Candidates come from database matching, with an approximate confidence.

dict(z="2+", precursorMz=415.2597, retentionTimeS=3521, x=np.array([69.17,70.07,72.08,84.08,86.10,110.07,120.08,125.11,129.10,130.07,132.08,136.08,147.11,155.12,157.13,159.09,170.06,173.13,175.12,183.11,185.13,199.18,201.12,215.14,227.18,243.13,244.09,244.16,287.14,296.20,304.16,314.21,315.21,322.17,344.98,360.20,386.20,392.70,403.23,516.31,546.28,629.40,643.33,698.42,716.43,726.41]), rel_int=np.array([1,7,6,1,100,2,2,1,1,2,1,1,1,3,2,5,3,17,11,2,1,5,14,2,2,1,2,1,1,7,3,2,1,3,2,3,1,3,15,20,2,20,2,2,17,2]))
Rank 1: LSLLVER 99%
Molecular formula: C37H68N10O11
Precursor mass error: -2.5 ppm
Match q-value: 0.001
Neutral mass: 828.505 Da
Assignments:
imm L/I 86.10
y5 629.40
y4 516.31
y6 716.43
a2 173.13
y3 403.23
b2 201.12
y1 175.12
b3-H2O 296.20
imm V 72.08
int. LL-CO 199.18
y2 304.16
int. LL 227.18
b2-H2O 183.11
b3 314.21
y6-H2O 698.42
y2-NH3 287.14
y3-NH3 386.20
y5 2+ 315.21

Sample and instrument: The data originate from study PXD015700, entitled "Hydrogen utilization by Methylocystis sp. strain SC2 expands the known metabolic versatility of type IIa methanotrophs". Sample organism: Methylocystis hydrogenophila. Protease: trypsin. Run on Q Exactive.